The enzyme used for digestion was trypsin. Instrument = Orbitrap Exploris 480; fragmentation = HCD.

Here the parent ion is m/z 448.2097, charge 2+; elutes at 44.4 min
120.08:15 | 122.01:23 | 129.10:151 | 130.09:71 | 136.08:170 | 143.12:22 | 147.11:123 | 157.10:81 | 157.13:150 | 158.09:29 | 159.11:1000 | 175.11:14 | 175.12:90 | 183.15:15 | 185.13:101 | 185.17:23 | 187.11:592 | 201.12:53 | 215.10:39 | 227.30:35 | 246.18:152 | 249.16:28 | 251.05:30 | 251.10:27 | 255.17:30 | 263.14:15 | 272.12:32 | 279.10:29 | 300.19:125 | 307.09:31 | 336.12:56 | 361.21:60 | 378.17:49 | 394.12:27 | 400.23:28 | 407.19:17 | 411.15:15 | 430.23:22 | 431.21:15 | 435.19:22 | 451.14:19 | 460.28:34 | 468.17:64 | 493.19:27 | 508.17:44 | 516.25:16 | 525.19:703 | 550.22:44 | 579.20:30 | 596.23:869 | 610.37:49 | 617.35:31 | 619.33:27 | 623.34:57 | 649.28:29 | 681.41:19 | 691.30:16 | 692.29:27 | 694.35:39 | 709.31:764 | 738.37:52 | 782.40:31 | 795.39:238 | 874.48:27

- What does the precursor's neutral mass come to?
  894.405 Da, from (m/z − 1.00728) × 2.

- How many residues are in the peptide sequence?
  The peptide is 9 residues long.

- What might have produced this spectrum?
    SVLAGGSC(+45.99)R | 99%

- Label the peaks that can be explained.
  175.12 y1
411.15 y3
468.17 y4
525.19 y5
596.23 y6
709.31 y7
187.11 b2
300.19 b3
158.09 y1-NH3
307.09 y2-NH3
394.12 y3-NH3
451.14 y4-NH3
508.17 y5-NH3
579.20 y6-NH3
691.30 y7-H2O
692.29 y7-NH3
159.11 a2
157.13 int. LA-CO
185.13 int. LA

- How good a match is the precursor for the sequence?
  m/z calculated: 448.2099. Resulting error: -0.3 ppm.

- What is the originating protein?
  Keratin, type I cytoskeletal 14 (KRT14, P02533, Homo sapiens), residues 33 to 41; it is shared, with other genes numbering 1.